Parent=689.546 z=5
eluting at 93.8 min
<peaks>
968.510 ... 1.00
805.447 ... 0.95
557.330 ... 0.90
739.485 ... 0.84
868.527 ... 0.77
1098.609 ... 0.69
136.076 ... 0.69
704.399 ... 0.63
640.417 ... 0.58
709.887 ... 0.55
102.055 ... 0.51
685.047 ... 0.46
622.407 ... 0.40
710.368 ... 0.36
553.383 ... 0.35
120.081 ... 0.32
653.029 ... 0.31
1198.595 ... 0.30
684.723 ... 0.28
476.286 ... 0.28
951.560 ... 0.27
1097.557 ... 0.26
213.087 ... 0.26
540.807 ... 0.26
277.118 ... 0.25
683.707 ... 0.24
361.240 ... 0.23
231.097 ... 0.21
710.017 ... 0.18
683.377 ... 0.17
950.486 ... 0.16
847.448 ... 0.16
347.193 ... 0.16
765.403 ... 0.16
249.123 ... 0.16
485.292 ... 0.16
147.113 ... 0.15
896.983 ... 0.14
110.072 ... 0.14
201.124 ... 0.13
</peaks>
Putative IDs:
1. SLLLTDISMENVPMDTYPIHHGDPSYRTLK (confidence 0.60)
Neutral mass: 3442.694 Da
Peak assignments: immonium E at 102.06, immonium H at 110.07, immonium Y at 136.08, y1+ at 147.11, b2+ at 201.12, y18+++ at 710.02

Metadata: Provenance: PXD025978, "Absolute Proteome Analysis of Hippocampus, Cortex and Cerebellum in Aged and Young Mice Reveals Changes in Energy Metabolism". The sample derives from Mus musculus. The sample: strain: C57BL/10J; extract: SDS lysate, MED FASP LysC and trypsin digest. Proteolysis was carried out with trypsin. The spectra come from Q Exactive HF, and fragmentation was by HCD.